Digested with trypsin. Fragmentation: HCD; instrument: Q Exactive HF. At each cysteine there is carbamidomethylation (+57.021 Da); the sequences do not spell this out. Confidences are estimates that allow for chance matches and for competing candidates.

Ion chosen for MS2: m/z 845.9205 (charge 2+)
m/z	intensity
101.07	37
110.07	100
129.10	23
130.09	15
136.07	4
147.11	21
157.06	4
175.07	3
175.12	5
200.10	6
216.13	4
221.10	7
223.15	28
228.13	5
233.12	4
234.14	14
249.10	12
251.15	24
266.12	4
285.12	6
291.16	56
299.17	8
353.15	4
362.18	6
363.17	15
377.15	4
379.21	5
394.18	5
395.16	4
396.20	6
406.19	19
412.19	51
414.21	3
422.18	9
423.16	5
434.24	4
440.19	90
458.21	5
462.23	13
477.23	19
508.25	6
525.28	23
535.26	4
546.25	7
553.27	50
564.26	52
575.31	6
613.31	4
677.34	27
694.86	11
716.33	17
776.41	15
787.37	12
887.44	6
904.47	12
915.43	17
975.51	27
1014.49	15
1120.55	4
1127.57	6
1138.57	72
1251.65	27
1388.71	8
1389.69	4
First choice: SSQHIYAQVISADGSK (prob. 99%)
Elemental formula: C72H115N21O26
Calculated mass: 1689.8322 Da
Precursor error: -3.4 ppm
Matched intensity: 93%
Backbone bonds with an ion: 14 of 15
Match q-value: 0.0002
Neutral mass: 1689.826 Da
Residues whose order the peaks leave open: none
Fragment matches: 147.11 [y1 +K], 234.14 [y2 +S], 291.16 [y3 +G], 406.19 [y4 +D], 477.23 [y5 +A], 564.26 [y6 +S], 677.34 [y7 +I], 776.41 [y8 +V], 904.47 [y9 +Q], 975.51 [y10 +A], 1138.57 [y11 +Y], 1251.65 [y12 +I], 1388.71 [y13 +H], 694.86 [y13(2+)], 175.07 [b2 +SS], 440.19 [b4 +QH], 553.27 [b5 +I], 716.33 [b6 +Y], 787.37 [b7 +A], 915.43 [b8 +Q], 458.21 [b8(2+)], 1014.49 [b9 +V], 1127.57 [b10 +I], 129.10 [y1-H2O], 130.09 [y1-NH3], 216.13 [y2-H2O], 546.25 [y6-H2O], 887.44 [y9-NH3], 1120.55 [y11-H2O], 157.06 [b2-H2O], 285.12 [b3-H2O], 422.18 [b4-H2O], 423.16 [b4-NH3], 535.26 [b5-H2O], 412.19 [a4], 525.28 [a5], 200.10 [int. AQ], 223.15 [int. HI-CO], 228.13 [int. QV], 251.15 [int. HI], 266.12 [int. QH], 299.17 [int. AQV], 353.15 [int. SQH], 363.17 [int. YAQ], 379.21 [int. QHI], 414.21 [int. HIY], 462.23 [int. YAQV], 101.07 [imm Q], 110.07 [imm H], 136.07 [imm Y]